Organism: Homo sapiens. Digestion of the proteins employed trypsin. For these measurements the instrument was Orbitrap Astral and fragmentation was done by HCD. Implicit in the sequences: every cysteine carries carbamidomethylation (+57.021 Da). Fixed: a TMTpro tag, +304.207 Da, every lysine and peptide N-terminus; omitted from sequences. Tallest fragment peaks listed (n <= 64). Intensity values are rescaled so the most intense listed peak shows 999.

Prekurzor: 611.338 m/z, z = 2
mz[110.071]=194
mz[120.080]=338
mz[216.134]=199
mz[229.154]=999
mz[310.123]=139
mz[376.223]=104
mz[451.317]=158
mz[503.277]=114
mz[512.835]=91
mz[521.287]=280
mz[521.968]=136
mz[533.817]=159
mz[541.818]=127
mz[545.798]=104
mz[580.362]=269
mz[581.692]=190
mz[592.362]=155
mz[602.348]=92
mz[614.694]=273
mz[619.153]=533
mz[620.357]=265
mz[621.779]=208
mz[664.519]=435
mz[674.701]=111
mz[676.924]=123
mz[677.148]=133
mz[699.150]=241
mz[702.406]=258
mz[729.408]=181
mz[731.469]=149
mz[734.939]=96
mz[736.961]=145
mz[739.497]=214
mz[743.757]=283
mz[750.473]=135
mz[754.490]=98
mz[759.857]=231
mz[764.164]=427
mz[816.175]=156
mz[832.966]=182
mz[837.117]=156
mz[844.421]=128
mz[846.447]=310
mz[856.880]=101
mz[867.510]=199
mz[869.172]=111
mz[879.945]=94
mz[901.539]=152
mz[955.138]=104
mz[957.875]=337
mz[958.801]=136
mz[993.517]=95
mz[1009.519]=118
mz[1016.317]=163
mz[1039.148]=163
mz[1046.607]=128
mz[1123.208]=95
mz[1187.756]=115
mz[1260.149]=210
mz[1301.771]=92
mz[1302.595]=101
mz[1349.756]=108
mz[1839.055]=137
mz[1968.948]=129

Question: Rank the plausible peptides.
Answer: {"ESVPEFPL": 0.95}

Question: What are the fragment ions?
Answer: 120.080 Imm-F, 229.154 y2, 376.223 y3, 503.277 b2-H2O, 521.287 b2, 592.362 a3, 602.348 b3-H2O, 620.357 b3, 846.447 b5, 993.517 b6

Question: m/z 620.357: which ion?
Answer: m/z 620.357, ion b3, the first 3 residues (ESV), charge 1+.

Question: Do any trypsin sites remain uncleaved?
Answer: No site was missed.

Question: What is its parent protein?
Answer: Stathmin (STMN1, P16949), residues 30 to 37.